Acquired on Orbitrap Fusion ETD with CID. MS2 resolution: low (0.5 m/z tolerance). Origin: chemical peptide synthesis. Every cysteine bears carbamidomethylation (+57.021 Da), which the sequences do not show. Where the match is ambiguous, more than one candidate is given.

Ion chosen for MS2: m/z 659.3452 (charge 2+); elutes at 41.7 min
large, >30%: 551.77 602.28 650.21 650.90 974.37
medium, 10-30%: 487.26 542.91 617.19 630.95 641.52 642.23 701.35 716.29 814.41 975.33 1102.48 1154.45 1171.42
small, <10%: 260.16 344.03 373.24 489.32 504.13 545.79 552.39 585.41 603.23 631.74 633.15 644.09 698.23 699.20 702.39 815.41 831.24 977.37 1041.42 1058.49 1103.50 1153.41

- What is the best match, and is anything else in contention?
    NTQCLVDNLLK: almost certain

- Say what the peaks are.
  - 260.16: y2
- 344.03: b3
- 373.24: y3
- 487.26: y4
- 504.13: b4
- 542.91: y9-18(2+)
- 551.77: y9(2+)
- 602.28: y5
- 603.23: y5 13C
- 617.19: b5
- 650.21: prec-18(2+)
- 698.23: b6-18
- 701.35: y6
- 702.39: y6 13C
- 716.29: b6
- 814.41: y7
- 815.41: y7 13C
- 831.24: b7
- 974.37: y8
- 975.33: y8 13C
- 1041.42: b9-17
- 1058.49: b9
- 1102.48: y9
- 1103.50: y9 13C
- 1153.41: b10-18
- 1154.45: b10-17
- 1171.42: b10